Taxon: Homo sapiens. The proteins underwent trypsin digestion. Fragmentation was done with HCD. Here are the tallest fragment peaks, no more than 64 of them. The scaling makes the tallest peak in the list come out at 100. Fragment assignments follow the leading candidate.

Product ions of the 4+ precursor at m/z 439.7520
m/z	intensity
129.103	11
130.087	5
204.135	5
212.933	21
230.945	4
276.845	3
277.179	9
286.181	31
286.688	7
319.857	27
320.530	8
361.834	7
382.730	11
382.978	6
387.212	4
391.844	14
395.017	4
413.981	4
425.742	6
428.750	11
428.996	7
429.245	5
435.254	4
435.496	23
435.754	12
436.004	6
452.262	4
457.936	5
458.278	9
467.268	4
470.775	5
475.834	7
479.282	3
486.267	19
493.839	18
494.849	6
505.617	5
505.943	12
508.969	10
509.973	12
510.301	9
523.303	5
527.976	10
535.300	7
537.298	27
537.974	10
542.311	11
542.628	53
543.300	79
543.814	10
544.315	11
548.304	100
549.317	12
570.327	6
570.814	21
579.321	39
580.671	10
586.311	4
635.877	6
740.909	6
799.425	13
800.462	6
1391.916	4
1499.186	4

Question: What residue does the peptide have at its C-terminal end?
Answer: Lysine [K].

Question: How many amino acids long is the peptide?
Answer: It has 15 residues.

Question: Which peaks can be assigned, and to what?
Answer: [(204.135, "y(2)"), (276.845, "y(7)+++"), (479.282, "y(8)++"), (319.857, "y(8)+++"), (543.814, "y(9)++"), (579.321, "y(10)++"), (635.877, "y(11)++"), (457.936, "y(12)+++"), (548.304, "y(14)+++"), (486.267, "b(4)"), (799.425, "b(7)"), (537.298, "b(14)+++"), (129.103, "y(1)-H2O"), (130.087, "y(1)-NH3"), (542.311, "y(5)-NH3"), (470.775, "y(8)-NH3++"), (535.300, "y(9)-NH3++"), (570.327, "y(10)-H2O++"), (570.814, "y(10)-NH3++"), (435.254, "precursor-H2O++++"), (435.496, "precursor-NH3++++"), (544.315, "y(9)++ iso1")]

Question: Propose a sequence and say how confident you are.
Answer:
  LDRTIAEERLRQAGK | secure, 99%

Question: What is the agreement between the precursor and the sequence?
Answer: Against the calculated m/z of 439.7511, the error is +2.1 ppm.

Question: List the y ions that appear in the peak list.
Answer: y2, y7, y8, y9, y10, y11, y12 and y14.

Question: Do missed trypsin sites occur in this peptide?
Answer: 3, after R3, R9 and R11.